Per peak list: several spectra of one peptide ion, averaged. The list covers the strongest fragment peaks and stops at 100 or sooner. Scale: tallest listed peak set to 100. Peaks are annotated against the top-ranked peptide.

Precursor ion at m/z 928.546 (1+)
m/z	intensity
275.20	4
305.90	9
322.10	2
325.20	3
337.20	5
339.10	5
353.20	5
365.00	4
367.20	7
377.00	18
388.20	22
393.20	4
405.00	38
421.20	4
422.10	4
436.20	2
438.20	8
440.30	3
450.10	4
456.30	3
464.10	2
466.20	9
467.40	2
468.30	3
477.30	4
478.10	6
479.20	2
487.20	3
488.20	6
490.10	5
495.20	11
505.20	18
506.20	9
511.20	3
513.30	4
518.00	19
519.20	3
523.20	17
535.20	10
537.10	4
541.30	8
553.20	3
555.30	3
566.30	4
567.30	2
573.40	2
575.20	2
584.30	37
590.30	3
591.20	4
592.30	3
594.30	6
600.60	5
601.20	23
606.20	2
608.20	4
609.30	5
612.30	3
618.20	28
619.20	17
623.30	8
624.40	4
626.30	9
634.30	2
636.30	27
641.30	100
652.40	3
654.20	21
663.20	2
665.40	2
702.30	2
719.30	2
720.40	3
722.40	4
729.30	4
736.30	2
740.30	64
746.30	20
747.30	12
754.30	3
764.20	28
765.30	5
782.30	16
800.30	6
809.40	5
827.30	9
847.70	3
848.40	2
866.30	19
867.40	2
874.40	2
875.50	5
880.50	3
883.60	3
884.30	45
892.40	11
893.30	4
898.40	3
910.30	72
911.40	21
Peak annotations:
  388.20 y3 +IQK
  584.30 y5 +PV
  641.30 y6 +G
  740.30 y7 +V
  827.30 y8 +S
  654.20 b7
  782.30 b8 +Q
  523.20 b6-H2O
  636.30 b7-H2O
  626.30 a7
  910.30 prec-H2O
Match: TSVGPVIQK [99%]
Modifications: none
Calculated monoisotopic mass: 927.5389 Da
Intensity explained: 39%
From protein: NADPH-dependent 3-demethoxyubiquinone 3-hydroxylase, mitochondrial (Coq7, Q63619)
Order taken from the database: P5-V6

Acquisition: The sample was sourced from Rattus norvegicus. Tandem mass spectra were obtained by CID. Low-resolution MS/MS; allow 0.5 m/z on fragment masses.